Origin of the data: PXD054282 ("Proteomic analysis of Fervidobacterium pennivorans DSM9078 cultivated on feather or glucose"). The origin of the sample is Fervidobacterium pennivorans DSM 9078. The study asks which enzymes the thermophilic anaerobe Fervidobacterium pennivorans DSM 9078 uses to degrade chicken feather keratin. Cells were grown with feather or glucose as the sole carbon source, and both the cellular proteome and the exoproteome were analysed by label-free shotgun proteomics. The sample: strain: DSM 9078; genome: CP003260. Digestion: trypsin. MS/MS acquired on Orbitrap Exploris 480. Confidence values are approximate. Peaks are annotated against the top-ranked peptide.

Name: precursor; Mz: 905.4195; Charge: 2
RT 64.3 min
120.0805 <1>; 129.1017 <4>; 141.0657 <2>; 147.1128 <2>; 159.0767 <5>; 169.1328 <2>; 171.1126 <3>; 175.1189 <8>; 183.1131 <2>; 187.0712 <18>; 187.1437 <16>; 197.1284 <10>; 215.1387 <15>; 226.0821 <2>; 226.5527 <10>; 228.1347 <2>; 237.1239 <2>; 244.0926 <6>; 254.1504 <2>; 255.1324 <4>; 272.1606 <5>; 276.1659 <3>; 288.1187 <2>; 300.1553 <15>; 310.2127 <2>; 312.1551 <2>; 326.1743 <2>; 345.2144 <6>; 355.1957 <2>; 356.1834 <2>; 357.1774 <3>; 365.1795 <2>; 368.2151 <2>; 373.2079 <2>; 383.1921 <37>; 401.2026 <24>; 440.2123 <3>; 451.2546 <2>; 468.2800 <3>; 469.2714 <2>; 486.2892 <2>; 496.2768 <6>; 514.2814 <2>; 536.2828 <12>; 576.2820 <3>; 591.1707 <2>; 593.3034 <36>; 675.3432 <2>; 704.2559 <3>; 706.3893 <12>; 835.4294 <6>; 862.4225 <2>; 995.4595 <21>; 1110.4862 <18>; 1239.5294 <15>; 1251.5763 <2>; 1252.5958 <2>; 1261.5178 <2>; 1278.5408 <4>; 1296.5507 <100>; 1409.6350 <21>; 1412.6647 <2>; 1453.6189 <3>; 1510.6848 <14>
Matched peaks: 175.1189 = y1 +R | 276.1659 = y2 +T | 536.2828 = y4 +PY | 593.3034 = y5 +G | 706.3893 = y6 +I | 835.4294 = y7 +E | 995.4595 = y8 +C(cam) | 1110.4862 = y9 +D | 1239.5294 = y10 +E | 1296.5507 = y11 +G | 1409.6350 = y12 +I | 1510.6848 = y13 +T | 187.0712 = b2 +GE | 300.1553 = b3 +I | 401.2026 = b4 +T | 514.2814 = b5 +I | 576.2820 = y5-NH3 | 1278.5408 = y11-H2O | 383.1921 = b4-H2O | 496.2768 = b5-H2O | 159.0767 = a2 | 272.1606 = a3 | 373.2079 = a4 | 486.2892 = a5 | 171.1126 = internal IG | 187.1437 = internal IT-CO | 197.1284 = internal IT-H2O | 215.1387 = internal IT
Shortlist:
#1 GEITIGEDC(cam)EIGPYTR (confidence 99%)
PTMs: carbamidomethylation on C9
Elemental formula: C76H120N20O29S
Monoisotopic mass: 1808.8251 Da
Explained intensity: 82%
Measured neutral mass: 1808.824 Da
Cleavage: one end was not made by the enzyme
Order not shown by the fragments: G1-E2, P13-Y14